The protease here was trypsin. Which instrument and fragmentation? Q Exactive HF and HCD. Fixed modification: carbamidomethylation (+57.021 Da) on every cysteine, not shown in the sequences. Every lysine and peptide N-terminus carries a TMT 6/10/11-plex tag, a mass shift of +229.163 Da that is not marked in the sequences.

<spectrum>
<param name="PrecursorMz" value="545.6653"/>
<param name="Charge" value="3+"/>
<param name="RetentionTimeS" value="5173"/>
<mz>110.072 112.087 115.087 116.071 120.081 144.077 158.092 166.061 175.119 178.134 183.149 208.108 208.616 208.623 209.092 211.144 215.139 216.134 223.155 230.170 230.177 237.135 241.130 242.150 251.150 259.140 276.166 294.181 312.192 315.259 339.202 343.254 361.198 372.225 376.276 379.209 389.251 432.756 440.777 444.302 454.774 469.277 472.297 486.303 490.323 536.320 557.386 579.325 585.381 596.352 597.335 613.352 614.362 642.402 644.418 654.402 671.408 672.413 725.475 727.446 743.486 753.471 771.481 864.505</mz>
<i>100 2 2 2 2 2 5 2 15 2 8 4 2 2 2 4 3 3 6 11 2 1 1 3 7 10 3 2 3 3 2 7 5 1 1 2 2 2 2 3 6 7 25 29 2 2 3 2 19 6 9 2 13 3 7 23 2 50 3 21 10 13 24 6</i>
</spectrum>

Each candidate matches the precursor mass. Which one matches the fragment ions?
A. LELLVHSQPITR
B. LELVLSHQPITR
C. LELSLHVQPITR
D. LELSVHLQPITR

D, namely LELSVHLQPITR. b and y ion matches: 8 for A, 8 for B, 9 for C and 14 for D.

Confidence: secure, 99%
Annotated peaks: {"110.072": "immonium H", "672.413": "b4", "486.303": "y4", "472.297": "b2", "771.481": "b5", "654.402": "b4-H2O", "727.446": "y6", "585.381": "b3", "175.119": "y1", "753.471": "b5-H2O", "614.362": "y5", "230.170": "cleaved tag", "259.140": "y2-NH3", "743.486": "a5", "597.335": "y5-NH3", "183.149": "internal PI-CO", "343.254": "b1", "644.418": "a4", "251.150": "internal HL", "469.277": "y4-NH3", "596.352": "y5-H2O", "864.505": "y7", "454.774": "b6++", "223.155": "internal HL-CO", "158.092": "y1-NH3", "211.144": "internal PI", "315.259": "a1", "557.386": "a3", "444.302": "a2", "276.166": "y2", "242.150": "internal LQ", "215.139": "internal IT", "312.192": "internal PIT", "294.181": "internal PIT-H2O", "389.251": "y3", "379.209": "internal HLQ", "112.087": "immonium R-NH3", "432.756": "y7++", "671.408": "b10-H2O++", "339.202": "internal LQP", "372.225": "y3-NH3", "237.135": "internal VH"}